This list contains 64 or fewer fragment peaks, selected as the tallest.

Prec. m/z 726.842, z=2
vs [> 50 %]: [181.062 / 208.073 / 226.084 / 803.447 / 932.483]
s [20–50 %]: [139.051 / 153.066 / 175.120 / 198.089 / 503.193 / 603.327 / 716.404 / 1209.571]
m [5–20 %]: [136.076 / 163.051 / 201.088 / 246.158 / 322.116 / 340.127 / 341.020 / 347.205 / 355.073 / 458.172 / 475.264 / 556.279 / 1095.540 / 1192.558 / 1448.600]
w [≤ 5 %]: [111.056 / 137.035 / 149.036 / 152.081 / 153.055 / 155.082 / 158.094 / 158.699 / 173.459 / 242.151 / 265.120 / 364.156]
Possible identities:
#1 (+42.01)-NSNYESIQQTAR, 0.99
Modified residues: acetylation on the N-terminus
Formula: C59H93N19O24
Cleavages seen: 10 of 11
From protein: Protein phosphatase PTC7 homolog (PPTC7, Q8NI37)
Measured neutral mass: 1451.669 Da
Residues whose order the peaks leave open: N1-S2
Marked peaks: b2-18 226.08 | y8 932.48 | y7 803.45 | y5 603.33 | y10 1209.57 | y6 716.40 | y1 175.12 | b4-18 503.19 | y3 347.21 | y4 475.26 | y10-17 1192.56 | y9 1095.54 | immonium Y 136.08 | y2 246.16 | b3-18 340.13 | y1-17 158.09 | internal IQ 242.15

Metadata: Sample origin: Homo sapiens. The digestion used trypsin. Which fragmentation method? HCD.